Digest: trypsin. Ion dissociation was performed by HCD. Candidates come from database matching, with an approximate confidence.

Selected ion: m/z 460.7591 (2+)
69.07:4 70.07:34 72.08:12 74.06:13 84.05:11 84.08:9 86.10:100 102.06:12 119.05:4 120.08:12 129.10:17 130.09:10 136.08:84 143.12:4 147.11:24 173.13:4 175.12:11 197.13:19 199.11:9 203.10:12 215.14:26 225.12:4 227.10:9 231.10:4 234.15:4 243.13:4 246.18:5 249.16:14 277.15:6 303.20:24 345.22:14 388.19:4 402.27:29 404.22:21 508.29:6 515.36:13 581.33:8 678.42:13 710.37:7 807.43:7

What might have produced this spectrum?
IPEFSLSK (99%)

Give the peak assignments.
86.10 (Imm-L/I) | 70.07 (Imm-P) | 147.11 (y1) | 404.22 (y7^2) | 129.10 (y1-18) | 120.08 (Imm-F) | 102.06 (Imm-E) | 84.05 (Imm-E-18) | 130.09 (y1-17) | 84.08 (Imm-K-17) | 581.33 (y5) | 710.37 (y6) | 807.43 (y7) | 234.15 (y2)
Another precursor seems to contribute: ELYIVGVK (2+, m/z 460.78): 243.13 (b2) | 246.18 (y2) | 303.20 (y3) | 402.27 (y4) | 515.36 (y5) | 678.42 (y6)